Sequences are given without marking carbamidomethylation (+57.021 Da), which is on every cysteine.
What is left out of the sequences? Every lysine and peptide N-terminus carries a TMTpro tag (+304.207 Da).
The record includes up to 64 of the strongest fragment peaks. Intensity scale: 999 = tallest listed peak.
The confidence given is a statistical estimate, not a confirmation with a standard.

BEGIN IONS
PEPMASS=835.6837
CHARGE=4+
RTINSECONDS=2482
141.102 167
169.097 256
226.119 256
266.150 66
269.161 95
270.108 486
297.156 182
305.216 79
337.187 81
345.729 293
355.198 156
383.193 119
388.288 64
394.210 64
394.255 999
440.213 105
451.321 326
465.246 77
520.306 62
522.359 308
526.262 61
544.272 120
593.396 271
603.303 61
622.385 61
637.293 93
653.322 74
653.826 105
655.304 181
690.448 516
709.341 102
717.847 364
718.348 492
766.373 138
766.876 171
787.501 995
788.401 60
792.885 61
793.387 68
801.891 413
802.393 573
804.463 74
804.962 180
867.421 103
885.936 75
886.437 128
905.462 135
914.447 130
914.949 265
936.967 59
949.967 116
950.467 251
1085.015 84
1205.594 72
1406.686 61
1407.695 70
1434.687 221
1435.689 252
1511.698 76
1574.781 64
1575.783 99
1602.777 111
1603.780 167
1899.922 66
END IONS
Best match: DRAEEPMATEPAPAGAPGDLGSQPPAAK
Conf.: high, 90%
Alternative assignments: nothing close
Modifications: only the fixed ones; Theoretical neutral mass: 3338.7062 Da; Mass error: -0.2 ppm; Share of listed intensity explained: 85%; Bonds covered: 13 of 27; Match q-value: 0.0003; Taxon: Homo sapiens; Measured neutral mass: 3338.706 Da
Peaks accounted for: 141.102 (PA-CO internal) | 169.097 (PA internal) | 226.119 (QP internal) | 266.150 (PAP internal) | 270.108 (PGD internal) | 297.156 (APAG internal) | 305.216 (intact tag) | 337.187 (PAPA internal) | 345.729 (y4++) | 383.193 (PGDL internal) | 394.210 (QPPA internal) | 394.255 (y5++) | 440.213 (PGDLG internal) | 451.321 (y1) | 465.246 (PAPAGA internal) | 522.359 (y2) | 593.396 (y3) | 653.322 (b9++) | 653.826 (b9++ M+1) | 690.448 (y4) | 717.847 (b10++) | 718.348 (b10++ M+1) | 766.373 (b11++) | 766.876 (b11++ M+1) | 787.501 (y5) | 792.885 (b12-H2O++) | 793.387 (b12-H2O++ M+1) | 801.891 (b12++) | 802.393 (b12++ M+1) | 885.936 (b14++) | 886.437 (b14++ M+1) | 905.462 (b5) | 914.447 (b15++) | 914.949 (b15++ M+1) | 949.967 (b16++) | 950.467 (b16++ M+1) | 1406.686 (a10) | 1407.695 (a10 M+1) | 1434.687 (b10) | 1435.689 (b10 M+1) | 1574.781 (a12) | 1575.783 (a12 M+1) | 1602.777 (b12) | 1603.780 (b12 M+1)

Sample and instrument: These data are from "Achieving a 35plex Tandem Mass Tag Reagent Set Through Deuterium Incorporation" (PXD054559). Species sampled: Homo sapiens. Sample conditions: material: cells. The protease here was trypsin. Fragmentation type: HCD.